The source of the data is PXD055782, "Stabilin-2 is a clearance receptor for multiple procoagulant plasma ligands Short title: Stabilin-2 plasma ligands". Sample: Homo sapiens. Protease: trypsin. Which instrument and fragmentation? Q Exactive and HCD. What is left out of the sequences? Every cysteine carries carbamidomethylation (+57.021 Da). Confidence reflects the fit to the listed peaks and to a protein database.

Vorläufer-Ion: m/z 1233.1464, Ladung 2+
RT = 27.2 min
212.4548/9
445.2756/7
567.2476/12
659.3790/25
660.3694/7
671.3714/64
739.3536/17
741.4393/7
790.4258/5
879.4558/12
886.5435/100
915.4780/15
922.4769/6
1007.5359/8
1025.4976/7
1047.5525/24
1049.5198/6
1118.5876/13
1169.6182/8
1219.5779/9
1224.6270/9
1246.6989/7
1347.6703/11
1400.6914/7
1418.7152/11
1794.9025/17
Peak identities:
mz,ion
445.2756,y4+
671.3714,y6+
879.4558,y8+
1047.5525,y10+
1118.5876,y11+
1246.6989,y12+
1025.4976,b8+
1219.5779,b10+
1347.6703,b11+
1418.7152,b12+
1794.9025,b16+
790.4258,y7-H2O+
1400.6914,b12-H2O+
1224.6270,precursor-NH3++
Proposed peptide: KQQQQQQQGHKAPAAHPEGQLK, probability 90%
Molecular formula: C104H169N37O33 | Calculated monoisotopic mass: 2464.2684 Da | Share of listed intensity explained: 48% | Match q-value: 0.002 | Protein: Nucleobindin-1 (NUCB1, Q02818) | Taxon: Homo sapiens | Measured neutral mass: 2464.278 Da | Residues the ladder does not order: K1-Q8, G9-H10, P13-A14, A15-H16, P17-E18, G19-K22